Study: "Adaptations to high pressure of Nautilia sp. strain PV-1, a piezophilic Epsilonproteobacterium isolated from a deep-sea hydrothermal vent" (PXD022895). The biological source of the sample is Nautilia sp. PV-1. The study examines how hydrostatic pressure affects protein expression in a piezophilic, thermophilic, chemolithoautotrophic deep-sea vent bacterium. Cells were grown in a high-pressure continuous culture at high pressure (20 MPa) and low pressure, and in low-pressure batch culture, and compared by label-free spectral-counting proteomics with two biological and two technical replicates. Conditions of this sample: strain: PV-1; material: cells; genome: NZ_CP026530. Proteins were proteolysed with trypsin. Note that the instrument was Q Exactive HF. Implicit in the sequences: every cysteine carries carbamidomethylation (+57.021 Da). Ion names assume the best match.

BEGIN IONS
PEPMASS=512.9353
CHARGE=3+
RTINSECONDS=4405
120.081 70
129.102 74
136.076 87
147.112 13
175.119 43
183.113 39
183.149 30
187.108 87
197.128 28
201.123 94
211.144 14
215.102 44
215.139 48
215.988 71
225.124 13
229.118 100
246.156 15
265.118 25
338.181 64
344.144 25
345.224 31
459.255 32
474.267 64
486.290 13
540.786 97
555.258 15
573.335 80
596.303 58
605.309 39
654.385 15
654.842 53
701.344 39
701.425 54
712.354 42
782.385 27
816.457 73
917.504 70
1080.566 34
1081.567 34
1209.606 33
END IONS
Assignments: 175.119 (y1+ +R) | 246.156 (y2+ +A) | 345.224 (y3+ +V) | 474.267 (y4+ +E) | 573.335 (y5+ +V) | 701.425 (y6+ +K) | 816.457 (y7+ +D) | 917.504 (y8+ +T) | 459.255 (y8++) | 1080.566 (y9+ +Y) | 540.786 (y9++) | 1209.606 (y10+ +E) | 605.309 (y10++) | 654.842 (y11++ +V) | 712.354 (y12++ +D) | 229.118 (b2+ +LD) | 596.303 (y10-H2O++) | 201.123 (a2+) | 187.108 (int. DV-CO) | 215.102 (int. DV) | 265.118 (int. YT) | 344.144 (int. DVE) | 136.076 (imm. Y) | 1081.567 (y9+ isotope)
First choice: LDVEYTDKVEVAR
How sure: near certain
PTMs: none; Mass error: +0.6 ppm; Cleavages seen: 12 of 12; Protein: Oligosaccharyl transferase, STT3 subunit (NAMH_1652, B9L6P4); Protein positions: 510-522; Neutral mass: 1535.784 Da